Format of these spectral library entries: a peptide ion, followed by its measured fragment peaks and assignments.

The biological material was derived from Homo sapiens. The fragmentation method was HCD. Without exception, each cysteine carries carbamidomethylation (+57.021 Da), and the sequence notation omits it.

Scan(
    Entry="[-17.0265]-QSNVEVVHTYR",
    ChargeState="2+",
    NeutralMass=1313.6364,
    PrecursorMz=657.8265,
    ms2={102.055: (455, "Imm-E"), 110.072: (398, "Imm-H"), 129.102: 171, 136.075: (146, "Imm-Y"), 169.097: 118, 171.076: (59, "a2"), 175.119: (554, "y1"), 183.076: 59, 186.124: 98, 197.128: 335, 199.071: (143, "b2"), 201.087: 114, 225.122: 228, 229.118: (144, "internal-VE"), 241.082: 343, 259.091: 371, 288.646: 56, 295.103: (320, "b3-H2O"), 303.177: 123, 312.120: 92, 313.114: (884, "b3"), 330.129: 173, 338.181: (209, "y2"), 354.164: 249, 367.160: 253, 374.213: 243, 384.187: (861, "a4"), 412.182: (707, "b4"), 439.229: (452, "y3"), 443.733: 95, 478.239: 139, 480.733: 199, 483.206: 259, 503.256: 229, 524.197: (128, "b5-NH3"), 529.260: 206, 541.224: (490, "b5"), 554.243: 52, 572.240: 161, 576.288: (877, "y4"), 615.355: 121, 629.340: 684, 632.298: 477, 640.297: (149, "b6"), 648.813: (116, "precursor-H2O++"), 649.315: (236, "precursor-NH3++"), 675.356: (998, "y5"), 686.345: 631, 693.329: 60, 699.421: 96, 714.420: 55, 743.331: 60, 746.362: 137, 761.340: 581, 764.358: 101, 774.424: (686, "y6"), 826.435: 55, 832.377: 456, 885.447: 101, 886.453: 110, 903.465: (1000, "y7"), 913.450: 101, 961.424: 146, 1002.525: (94, "y8")}
)
How sure: 99%